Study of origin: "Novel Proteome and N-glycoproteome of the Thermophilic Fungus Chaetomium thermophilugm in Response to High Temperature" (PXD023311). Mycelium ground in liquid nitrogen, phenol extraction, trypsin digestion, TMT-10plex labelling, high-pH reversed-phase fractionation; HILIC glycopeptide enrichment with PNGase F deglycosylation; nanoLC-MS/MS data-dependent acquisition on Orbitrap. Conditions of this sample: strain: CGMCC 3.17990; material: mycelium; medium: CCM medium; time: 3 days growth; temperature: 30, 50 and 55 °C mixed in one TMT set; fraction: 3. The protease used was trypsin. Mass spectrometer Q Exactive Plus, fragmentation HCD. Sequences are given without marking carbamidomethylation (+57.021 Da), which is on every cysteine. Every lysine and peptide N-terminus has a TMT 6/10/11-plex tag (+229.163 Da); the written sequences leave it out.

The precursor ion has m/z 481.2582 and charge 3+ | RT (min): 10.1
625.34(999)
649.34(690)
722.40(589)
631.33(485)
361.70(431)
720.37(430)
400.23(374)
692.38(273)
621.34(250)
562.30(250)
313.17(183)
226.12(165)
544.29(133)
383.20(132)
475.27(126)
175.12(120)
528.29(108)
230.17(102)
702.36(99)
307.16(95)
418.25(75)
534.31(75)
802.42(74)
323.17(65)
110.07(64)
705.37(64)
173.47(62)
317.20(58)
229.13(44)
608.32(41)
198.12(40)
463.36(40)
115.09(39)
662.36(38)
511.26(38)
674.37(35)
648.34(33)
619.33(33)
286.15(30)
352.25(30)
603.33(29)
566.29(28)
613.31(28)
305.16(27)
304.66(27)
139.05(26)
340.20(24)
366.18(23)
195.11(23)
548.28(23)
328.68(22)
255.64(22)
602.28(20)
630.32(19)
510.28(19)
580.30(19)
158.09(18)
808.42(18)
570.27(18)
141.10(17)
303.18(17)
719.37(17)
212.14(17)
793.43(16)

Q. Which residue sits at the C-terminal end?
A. That is arginine (R).

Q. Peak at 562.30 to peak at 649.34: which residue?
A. Taking the difference yields 87.04, in agreement with serine (S), residue mass 87.03.

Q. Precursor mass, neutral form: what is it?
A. 1440.753 Da, i.e. (m/z − 1.00728) × 3.

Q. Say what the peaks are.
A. y5 625.34, b5 649.34, y6 722.40, b5-H2O 631.33, y6 2+ 361.70, b6 720.37, y3 400.23, a6 692.38, a5 621.34, b4 562.30, y5 2+ 313.17, PQ internal 226.12, b4-H2O 544.29, y3-NH3 383.20, b3 475.27, y1 175.12, y4 528.29, intact tag 230.17, b6-H2O 702.36, b2 418.25, a4 534.31, y9 3+ 323.17, y6-NH3 705.37, b1 317.20, y5-NH3 608.32, PQ-CO internal 198.12, y4-NH3 511.26, y2-NH3 286.15, y5-NH3 2+ 304.66, PP internal 195.11, PPQPQ internal 548.28, y4-H2O 510.28, y1-NH3 158.09, y2 303.18, y7 793.43

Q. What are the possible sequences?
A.
- STGSSAPPQPQR | almost certain